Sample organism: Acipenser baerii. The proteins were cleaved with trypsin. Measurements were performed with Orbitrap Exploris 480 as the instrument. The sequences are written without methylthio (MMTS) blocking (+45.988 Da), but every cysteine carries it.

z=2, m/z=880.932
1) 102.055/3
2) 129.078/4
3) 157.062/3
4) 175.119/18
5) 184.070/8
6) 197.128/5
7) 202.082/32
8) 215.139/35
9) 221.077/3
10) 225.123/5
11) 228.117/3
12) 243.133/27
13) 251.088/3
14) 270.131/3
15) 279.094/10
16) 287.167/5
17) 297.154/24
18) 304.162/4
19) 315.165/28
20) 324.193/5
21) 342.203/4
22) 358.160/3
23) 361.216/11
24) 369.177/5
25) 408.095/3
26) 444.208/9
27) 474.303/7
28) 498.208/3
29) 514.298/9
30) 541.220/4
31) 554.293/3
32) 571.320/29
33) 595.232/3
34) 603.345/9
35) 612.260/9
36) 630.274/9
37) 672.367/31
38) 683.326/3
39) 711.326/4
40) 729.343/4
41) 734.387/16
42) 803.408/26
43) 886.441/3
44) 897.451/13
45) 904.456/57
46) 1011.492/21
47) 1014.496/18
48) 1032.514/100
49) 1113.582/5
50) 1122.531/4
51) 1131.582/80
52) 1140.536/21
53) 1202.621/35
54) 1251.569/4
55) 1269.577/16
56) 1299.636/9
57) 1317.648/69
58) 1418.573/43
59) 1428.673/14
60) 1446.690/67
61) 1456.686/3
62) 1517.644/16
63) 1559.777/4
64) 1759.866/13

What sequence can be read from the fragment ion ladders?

For the precursor at m/z 880.932 in charge state 2+, the neutral mass is 1759.849 Da.

For the y series, read from the C-terminus and start from water plus a proton (19.018):
y1 175.119: +156.101 = R
y2 304.162: +129.043 = E
y4 514.298: +210.136 = a gap (could be L/I + P, in either order)
y5 571.320: +57.022 = G
y6 672.367: +101.047 = T
y7 803.408: +131.041 = M
y8 904.456: +101.048 = T
y9 1032.514: +128.058 = Q
y10 1131.582: +99.068 = V
y11 1202.621: +71.039 = A
y12 1317.648: +115.027 = a mass that would fit D
y13 1446.690: +129.042 = E
y14 1559.777: +113.087 = L/I
Last y ion to MH+: 201.08 = a gap (could be N + S, in either order)

With a proton (1.007) as the starting point, the b ladder from the N-terminus reads:
b2 202.082: +201.075 = a gap (could be N + S, in either order)
b3 315.165: +113.083 = L/I
b4 444.208: +129.043 = E
b? 630.274: +186.066 = a gap (could be W, or A + D, or E + G, in either order)
b? 729.343: +99.069 = V

From these steps alone: (201.075 Da)LE(115.027 Da)AVQTMTG(210.136 Da)ER. L is written for L/I.

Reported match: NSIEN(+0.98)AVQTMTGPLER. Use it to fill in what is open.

- NS: calculated 201.075, observed 201.075
- N(+0.98): calculated 115.027, observed 115.027
- PL: calculated 210.137, observed 210.136
Peptide mass: 1759.841 Da (calculated).

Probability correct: 0.99
Peak assignments:
175.12  y1
304.16  y2
514.30  y4
571.32  y5
672.37  y6
803.41  y7
904.46  y8
1032.51  y9
1131.58  y10
1202.62  y11
1317.65  y12
1446.69  y13
1559.78  y14
202.08  b2
315.17  b3
444.21  b4
630.27  b6
729.34  b7
554.29  y5-NH3
886.44  y8-H2O
1014.50  y9-H2O
1113.58  y10-H2O
1299.64  y12-H2O
1428.67  y13-H2O
184.07  b2-H2O
297.15  b3-H2O
541.22  b5-H2O
612.26  b6-H2O
711.33  b7-H2O
215.14  int IE-CO
225.12  int IE-H2O
243.13  int IE
358.16  int IEN(+0.98)
102.06  imm. E